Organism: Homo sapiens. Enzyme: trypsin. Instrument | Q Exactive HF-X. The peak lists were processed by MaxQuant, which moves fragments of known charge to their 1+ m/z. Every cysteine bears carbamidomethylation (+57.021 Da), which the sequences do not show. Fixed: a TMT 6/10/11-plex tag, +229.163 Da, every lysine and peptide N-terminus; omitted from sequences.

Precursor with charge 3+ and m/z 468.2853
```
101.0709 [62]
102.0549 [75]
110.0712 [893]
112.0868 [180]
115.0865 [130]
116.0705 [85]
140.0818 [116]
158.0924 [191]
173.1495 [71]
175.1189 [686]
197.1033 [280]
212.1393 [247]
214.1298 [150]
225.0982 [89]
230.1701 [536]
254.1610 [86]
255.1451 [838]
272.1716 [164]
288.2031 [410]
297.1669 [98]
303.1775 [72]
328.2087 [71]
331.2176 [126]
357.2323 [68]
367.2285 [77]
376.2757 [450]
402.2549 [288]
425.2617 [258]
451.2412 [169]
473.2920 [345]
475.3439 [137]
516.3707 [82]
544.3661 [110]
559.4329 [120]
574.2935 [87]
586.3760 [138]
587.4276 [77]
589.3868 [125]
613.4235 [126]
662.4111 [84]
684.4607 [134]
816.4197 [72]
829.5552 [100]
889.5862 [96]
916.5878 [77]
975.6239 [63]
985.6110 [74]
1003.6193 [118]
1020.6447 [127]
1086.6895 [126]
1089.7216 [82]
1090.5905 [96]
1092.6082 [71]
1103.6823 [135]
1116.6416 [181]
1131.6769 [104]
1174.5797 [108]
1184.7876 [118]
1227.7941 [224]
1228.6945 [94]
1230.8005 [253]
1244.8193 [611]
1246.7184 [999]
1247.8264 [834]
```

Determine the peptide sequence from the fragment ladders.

A neutral mass of 1401.834 Da follows from the precursor at m/z 468.2853 with charge 3+.

For the y series, read from the C-terminus and start from water plus a proton (19.018):
y1 175.1189: +156.1011 = R
y2 272.1716: +97.0527 = P
y ion 574.2935: +302.1219 = an open gap
y ion 816.4197: +242.1262 = maybe E + L/I; order not shown
Going from the last y ion to the whole peptide (MH+): 586.42 = K(+229.16) with the terminal +229.16

b ions read from the N-terminal end; the starting point is a proton (1.007):
b1 587.4276: +586.4203 = K(+229.16) with the terminal +229.16
b3 829.5552: +242.1276 = maybe E + L/I; order not shown
b4 916.5878: +87.0326 = S
b5 1003.6193: +87.0315 = S
b6 1131.6769: +128.0576 = Q
Difference between MH+ less water and the last b ion: 253.15 = maybe P + R; order not shown

Sequence with mass gaps: K{242.1276}SSQPR.

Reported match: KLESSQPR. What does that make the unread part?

Gap 242.1276 -> LE (242.127)
The whole peptide comes to 1401.835 Da, against 1401.834 measured.

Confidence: firm
Peaks accounted for: 255.1451 y2-NH3 | 175.1189 y1 | 230.1701 intact tag | 158.0924 y1-NH3 | 112.0868 R-NH3 immonium | 272.1716 y2 | 1103.6823 a6 | 559.4329 a1 | 1003.6193 b5 | 1131.6769 b6 | 829.5552 b3 | 574.2935 y5 | 254.1610 y2-H2O | 587.4276 b1 | 916.5878 b4 | 102.0549 E immonium | 985.6110 b5-H2O | 816.4197 y7 | 975.6239 a5 | 101.0709 Q immonium